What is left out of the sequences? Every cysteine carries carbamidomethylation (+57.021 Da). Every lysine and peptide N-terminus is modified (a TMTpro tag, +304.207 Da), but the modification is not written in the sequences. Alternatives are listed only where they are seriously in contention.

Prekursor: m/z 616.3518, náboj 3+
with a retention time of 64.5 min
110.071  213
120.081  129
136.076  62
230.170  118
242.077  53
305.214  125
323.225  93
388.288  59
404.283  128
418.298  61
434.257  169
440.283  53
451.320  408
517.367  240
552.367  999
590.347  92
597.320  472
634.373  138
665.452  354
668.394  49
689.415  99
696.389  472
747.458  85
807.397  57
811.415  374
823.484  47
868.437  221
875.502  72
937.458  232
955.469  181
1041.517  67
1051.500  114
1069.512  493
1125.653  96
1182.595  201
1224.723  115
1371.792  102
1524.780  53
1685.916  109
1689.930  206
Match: EYVN(deam)GSNLITK
Est. probability: 99%
Elemental formula: C70[13C]14H137N15[15N]4O26
Calculated mass: 1846.0333 Da
Error: +0.1 ppm
Intensity explained: 67%
Backbone bonds with an ion: 10 of 10
Protein: SLIT-ROBO Rho GTPase activating protein 3 (Srgap3, A0A8I6GHT9)
Protein positions: 445-455
Taxon: Rattus norvegicus
Stretches of unproven order: none
Fragment matches: 451.320 is y1, 552.367 is y2, 665.452 is y3, 434.257 is b1, 597.320 is b2, 696.389 is b3, 811.415 is b4, 868.437 is b5, 955.469 is b6, 1069.512 is b7, 1182.595 is b8, 937.458 is b6-H2O, 1051.500 is b7-H2O, 668.394 is a3, 1041.517 is a7, 136.076 is immonium Y, 305.214 is tag ion

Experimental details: Species sampled: Rattus norvegicus. Hippocampus homogenized in 8 M urea/HEPES by sonication, reduced with TCEP, alkylated with iodoacetamide, trypsin digested; TMTpro labelled, fractionated, phosphopeptides enriched for phospho runs; analysed on Q Exactive HF. Proteins were digested with trypsin. Instrument = Q Exactive HF.